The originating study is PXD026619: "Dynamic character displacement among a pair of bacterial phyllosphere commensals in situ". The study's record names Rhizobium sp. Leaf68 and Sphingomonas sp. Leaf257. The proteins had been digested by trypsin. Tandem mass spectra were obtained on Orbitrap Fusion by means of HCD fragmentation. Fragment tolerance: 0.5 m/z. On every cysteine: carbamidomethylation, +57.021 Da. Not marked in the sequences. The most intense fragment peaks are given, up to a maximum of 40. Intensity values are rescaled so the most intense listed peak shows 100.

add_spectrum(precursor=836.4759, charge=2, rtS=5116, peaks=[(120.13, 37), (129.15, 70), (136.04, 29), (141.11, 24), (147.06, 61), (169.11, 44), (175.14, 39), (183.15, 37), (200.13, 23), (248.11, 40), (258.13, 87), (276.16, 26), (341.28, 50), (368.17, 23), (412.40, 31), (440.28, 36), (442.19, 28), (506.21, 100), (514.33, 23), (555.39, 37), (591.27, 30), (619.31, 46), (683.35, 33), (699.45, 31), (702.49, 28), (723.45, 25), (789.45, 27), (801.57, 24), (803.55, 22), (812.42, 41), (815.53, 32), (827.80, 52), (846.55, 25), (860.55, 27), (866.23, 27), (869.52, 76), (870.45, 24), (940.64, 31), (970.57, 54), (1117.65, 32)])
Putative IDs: {"KLVVDFTGPALAGLDR": "confident"}
Formula: C76H126N20O22
Bonds covered: 7 of 15
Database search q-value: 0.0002
Neutral mass: 1670.937 Da
Ions assigned: 120.13: immonium F, 175.14: y1, 341.28: b3, 412.40: a4, 440.28: b4, 442.19: y4-18, 514.33: y5-17, 555.39: b5, 702.49: b6, 803.55: b7, 812.42: y8, 827.80: precursor-18^2, 860.55: b8, 869.52: y9, 870.45: y9 isotope, 970.57: y10, 1117.65: y11